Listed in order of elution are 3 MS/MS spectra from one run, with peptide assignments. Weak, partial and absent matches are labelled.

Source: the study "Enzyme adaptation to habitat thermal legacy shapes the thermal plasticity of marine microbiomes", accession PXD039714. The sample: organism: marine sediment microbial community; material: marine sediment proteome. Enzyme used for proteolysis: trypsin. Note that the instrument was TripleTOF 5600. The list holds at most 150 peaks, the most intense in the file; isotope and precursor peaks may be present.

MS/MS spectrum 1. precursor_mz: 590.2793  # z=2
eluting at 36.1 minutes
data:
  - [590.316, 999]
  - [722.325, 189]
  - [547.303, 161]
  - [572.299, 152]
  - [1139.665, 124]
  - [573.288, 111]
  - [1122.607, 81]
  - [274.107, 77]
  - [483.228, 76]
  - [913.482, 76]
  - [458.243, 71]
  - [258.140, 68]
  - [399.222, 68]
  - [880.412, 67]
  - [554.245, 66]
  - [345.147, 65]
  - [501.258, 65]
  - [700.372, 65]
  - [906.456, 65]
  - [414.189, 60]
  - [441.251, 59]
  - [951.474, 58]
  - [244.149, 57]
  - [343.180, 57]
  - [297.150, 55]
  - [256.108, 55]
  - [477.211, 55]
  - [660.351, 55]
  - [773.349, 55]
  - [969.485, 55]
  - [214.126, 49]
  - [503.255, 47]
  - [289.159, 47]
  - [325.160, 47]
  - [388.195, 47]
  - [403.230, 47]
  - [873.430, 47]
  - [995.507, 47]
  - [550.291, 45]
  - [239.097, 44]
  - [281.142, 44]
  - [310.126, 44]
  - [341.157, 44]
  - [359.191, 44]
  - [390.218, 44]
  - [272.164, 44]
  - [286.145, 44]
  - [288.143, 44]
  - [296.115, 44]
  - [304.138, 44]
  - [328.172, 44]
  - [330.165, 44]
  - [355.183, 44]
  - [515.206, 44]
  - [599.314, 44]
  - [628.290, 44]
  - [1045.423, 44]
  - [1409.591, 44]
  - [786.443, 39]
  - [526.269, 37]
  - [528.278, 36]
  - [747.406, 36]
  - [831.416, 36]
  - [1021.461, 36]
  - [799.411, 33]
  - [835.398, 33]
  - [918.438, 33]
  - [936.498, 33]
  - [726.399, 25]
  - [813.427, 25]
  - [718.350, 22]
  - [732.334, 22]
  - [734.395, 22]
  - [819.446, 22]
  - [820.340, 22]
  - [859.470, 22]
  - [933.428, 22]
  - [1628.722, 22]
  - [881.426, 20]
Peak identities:
| m/z | ion |
|---|---|
| 289.159 | y2 +NR |
| 722.325 | y6 |
| 835.398 | y7 +L |
| 906.456 | y8 +A |
| 1021.461 | y9 +D |
| 274.107 | b3 +ASD |
| 345.147 | b4 +A |
Interpretation: ASDALSQSMNR [toss-up, 50%]

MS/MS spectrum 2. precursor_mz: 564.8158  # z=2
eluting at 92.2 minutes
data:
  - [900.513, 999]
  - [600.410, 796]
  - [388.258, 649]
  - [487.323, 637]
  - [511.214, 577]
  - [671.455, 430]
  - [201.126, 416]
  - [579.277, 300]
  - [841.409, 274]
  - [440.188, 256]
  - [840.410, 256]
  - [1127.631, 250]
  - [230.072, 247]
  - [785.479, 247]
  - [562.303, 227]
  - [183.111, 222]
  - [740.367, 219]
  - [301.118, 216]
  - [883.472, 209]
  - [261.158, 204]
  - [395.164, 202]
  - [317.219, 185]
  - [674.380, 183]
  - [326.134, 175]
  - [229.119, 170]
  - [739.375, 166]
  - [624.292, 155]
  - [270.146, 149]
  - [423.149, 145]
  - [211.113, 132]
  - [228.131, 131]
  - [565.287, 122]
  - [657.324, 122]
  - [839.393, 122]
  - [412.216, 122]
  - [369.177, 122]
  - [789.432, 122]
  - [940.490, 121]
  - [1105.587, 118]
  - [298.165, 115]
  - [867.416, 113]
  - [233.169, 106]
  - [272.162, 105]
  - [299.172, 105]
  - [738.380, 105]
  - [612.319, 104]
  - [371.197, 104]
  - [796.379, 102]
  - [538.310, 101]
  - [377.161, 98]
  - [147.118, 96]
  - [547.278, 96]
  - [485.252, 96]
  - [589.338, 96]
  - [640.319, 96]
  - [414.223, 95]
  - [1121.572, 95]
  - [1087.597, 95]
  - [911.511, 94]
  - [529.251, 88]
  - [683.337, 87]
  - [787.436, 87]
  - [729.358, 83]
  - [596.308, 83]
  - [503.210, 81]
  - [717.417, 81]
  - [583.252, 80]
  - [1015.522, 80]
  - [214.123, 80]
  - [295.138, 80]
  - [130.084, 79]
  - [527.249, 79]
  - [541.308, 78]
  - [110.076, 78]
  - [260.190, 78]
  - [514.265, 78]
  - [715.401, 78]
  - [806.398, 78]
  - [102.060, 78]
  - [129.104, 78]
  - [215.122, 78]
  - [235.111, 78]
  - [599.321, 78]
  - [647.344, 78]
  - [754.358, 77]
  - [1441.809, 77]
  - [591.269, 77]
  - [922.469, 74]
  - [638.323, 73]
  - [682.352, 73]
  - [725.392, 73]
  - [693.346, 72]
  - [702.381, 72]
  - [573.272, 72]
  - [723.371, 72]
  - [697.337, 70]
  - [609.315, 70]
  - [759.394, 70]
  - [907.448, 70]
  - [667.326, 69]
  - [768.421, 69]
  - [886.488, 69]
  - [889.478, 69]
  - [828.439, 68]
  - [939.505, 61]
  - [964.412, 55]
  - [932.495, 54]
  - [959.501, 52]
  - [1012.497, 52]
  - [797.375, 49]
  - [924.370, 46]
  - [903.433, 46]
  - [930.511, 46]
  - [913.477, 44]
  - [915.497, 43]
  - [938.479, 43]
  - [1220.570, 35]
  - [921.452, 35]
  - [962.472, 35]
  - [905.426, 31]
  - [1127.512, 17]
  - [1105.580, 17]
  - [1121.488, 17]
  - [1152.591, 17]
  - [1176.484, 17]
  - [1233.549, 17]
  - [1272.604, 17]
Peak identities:
| m/z | ion |
|---|---|
| 317.219 | y3 +GLK |
| 388.258 | y4 +A |
| 487.323 | y5 +V |
| 600.410 | y6 +L |
| 671.455 | y7 +A |
| 785.479 | y8 +N |
| 900.513 | y9 +D |
| 229.119 | b2 +EV |
| 129.104 | y1-H2O |
| 130.084 | y1-NH3 |
| 883.472 | y9-NH3 |
| 326.134 | b3-H2O |
| 511.214 | b5-H2O |
| 624.292 | b6-H2O |
| 723.371 | b7-H2O |
| 201.126 | a2 |
| 299.172 | NAL internal |
Interpretation: EVDNALVAGLK [near certain, 98%]
Modifications: none; Chemical formula: C49H85N13O17; Bond coverage: 7 of 10; Order not shown by the fragments: E1-V2, G9-K11

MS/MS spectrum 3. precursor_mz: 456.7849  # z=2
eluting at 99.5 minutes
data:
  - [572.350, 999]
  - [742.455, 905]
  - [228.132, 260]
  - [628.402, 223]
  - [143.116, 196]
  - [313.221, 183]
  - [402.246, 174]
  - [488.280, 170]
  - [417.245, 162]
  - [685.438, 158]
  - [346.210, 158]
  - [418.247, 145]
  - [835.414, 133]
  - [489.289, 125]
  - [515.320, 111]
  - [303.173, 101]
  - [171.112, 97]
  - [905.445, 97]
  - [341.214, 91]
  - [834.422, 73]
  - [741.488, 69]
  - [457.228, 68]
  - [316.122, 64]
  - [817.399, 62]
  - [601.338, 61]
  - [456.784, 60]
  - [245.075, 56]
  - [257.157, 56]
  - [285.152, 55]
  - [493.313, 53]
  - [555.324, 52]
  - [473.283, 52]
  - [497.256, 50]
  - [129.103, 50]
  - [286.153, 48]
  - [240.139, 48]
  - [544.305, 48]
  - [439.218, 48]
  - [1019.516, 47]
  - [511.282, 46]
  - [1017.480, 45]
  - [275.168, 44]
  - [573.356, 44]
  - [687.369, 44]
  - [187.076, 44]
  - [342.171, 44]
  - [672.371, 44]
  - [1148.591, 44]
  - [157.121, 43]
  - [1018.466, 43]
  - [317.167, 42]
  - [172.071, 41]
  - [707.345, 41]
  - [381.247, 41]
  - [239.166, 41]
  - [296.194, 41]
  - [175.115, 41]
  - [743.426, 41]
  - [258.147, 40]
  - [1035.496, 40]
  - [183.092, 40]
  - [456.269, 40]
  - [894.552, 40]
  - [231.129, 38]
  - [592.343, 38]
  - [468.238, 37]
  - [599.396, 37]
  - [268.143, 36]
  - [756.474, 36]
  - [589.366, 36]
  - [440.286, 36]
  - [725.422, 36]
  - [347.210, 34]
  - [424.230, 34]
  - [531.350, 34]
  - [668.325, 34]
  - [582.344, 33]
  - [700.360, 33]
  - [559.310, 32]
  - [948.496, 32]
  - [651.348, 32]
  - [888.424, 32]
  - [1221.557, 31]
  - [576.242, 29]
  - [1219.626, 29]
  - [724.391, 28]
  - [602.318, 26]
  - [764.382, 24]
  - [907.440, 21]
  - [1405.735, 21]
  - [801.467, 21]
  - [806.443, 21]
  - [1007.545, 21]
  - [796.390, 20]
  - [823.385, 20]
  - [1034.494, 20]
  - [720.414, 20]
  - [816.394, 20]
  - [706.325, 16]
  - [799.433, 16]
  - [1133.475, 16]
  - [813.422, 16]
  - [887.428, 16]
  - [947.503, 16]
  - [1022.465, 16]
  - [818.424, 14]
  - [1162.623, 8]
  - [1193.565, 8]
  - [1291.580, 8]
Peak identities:
| m/z | ion |
|---|---|
| 175.115 | y1 +R |
| 303.173 | y2 +Q |
| 402.246 | y3 +V |
| 515.320 | y4 +L |
| 572.350 | y5 +G |
| 685.438 | y6 +L |
| 742.455 | y7 +G |
| 171.112 | b2 +GL |
| 228.132 | b3 +G |
| 341.214 | b4 +L |
| 555.324 | y5-NH3 |
| 725.422 | y7-NH3 |
| 493.313 | b6-H2O |
| 143.116 | a2 |
| 313.221 | a4 |
| 456.784 | parent^2+ |
| 573.356 | y5 isotope |
Interpretation: GLGLGLVQR [very likely, 90%]
Modifications: none; Chemical formula: C40H73N13O11; Bond coverage: 7 of 8; Order not shown by the fragments: G1-L2